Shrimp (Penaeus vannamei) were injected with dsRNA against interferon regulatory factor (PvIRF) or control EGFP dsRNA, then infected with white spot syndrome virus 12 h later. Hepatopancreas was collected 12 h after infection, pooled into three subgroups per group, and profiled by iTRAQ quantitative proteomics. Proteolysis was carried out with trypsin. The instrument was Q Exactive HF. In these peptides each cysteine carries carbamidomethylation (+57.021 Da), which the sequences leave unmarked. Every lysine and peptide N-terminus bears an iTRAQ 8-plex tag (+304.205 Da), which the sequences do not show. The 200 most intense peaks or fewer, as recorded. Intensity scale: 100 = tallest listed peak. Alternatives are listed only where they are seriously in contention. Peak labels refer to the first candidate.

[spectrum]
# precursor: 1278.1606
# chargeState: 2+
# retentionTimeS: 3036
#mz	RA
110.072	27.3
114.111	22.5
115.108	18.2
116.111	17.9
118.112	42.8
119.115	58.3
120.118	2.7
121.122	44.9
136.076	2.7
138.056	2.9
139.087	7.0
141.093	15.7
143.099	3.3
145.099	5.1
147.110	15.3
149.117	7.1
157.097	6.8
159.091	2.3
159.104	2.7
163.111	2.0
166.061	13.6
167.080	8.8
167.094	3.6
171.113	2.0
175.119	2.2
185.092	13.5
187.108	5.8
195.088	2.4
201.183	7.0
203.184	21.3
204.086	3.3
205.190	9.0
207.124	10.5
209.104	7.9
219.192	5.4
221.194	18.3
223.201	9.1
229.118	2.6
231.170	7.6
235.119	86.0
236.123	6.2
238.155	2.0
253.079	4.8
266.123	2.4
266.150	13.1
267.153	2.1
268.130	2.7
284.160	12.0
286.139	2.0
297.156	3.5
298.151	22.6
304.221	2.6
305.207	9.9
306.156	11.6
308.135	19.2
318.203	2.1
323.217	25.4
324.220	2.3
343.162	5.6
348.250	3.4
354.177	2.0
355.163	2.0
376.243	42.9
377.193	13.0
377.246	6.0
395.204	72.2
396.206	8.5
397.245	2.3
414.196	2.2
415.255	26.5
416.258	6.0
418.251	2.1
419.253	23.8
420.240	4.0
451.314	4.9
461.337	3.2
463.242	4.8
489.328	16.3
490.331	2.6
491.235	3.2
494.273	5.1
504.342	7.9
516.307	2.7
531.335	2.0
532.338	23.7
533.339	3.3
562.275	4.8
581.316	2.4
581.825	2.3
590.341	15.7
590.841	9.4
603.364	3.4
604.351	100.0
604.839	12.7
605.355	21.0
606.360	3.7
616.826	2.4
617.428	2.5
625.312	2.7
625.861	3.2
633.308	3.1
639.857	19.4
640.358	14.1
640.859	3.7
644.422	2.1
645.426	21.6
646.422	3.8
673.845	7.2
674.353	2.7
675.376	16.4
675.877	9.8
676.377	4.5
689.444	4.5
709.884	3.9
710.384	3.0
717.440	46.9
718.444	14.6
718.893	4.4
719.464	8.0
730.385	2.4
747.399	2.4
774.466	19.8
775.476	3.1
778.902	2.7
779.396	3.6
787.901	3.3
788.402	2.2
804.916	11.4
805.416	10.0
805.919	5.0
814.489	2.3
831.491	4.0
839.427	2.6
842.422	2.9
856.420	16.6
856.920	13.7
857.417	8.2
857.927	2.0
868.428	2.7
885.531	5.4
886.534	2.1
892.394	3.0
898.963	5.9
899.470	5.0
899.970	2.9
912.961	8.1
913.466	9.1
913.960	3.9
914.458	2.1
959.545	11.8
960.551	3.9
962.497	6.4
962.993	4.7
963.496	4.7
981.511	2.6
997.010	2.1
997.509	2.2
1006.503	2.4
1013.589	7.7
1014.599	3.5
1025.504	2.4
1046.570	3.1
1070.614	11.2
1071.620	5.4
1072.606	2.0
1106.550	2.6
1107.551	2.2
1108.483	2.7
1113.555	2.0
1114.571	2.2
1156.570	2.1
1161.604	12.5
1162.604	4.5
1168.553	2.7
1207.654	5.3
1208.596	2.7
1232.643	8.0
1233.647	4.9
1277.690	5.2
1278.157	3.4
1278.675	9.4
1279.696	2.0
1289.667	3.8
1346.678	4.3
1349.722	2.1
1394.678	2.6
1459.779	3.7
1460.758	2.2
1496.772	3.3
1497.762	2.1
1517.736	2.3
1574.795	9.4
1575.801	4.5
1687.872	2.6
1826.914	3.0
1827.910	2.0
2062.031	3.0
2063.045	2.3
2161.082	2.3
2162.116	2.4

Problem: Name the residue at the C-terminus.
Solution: Alanine, A.

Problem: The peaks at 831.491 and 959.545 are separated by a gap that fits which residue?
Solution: The gap equals 128.054 and corresponds to glutamine (Q), which has a residue mass of 128.059.

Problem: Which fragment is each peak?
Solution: 298.151 (y3 +HAA), 395.204 (y4 +P), 494.273 (y5 +V), 625.312 (y6 +M), 868.428 (y9 +GSV), 981.511 (y10 +I), 419.253 (b1 +N), 532.338 (b2 +L), 645.426 (b3 +I), 774.466 (b4 +E), 831.491 (b5 +G), 959.545 (b6 +Q), 1046.570 (b7 +S), 1161.604 (b8 +D), 1232.643 (b9 +A), 1289.667 (b10 +G), 1346.678 (b11 +G), 1459.779 (b12 +L), 1574.795 (b13 +D), 1687.872 (b14 +I), 2062.031 (b18), 2161.082 (b19 +V), 377.193 (y4-H2O), 504.342 (a2), 617.428 (a3), 1278.157 (p++), 286.139 (internal GLD), 306.156 (internal PHA), 343.162 (internal GGLD), 110.072 (imm H), 114.111 (reporter), 115.108 (reporter), 116.111 (reporter), 118.112 (reporter), 119.115 (reporter), 120.118 (reporter), 121.122 (reporter), 396.206 (y4 isotope), 533.339 (b2 isotope), 960.551 (b6 isotope), 1162.604 (b8 isotope), 1233.647 (b9 isotope), 1575.801 (b13 isotope), 2063.045 (b18 isotope)

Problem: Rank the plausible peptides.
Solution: NLIEGQSDAGGLDIGSVMVPHAA
ID confidence: 0.99

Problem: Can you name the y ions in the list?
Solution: y3, y4, y5, y6, y9 and y10.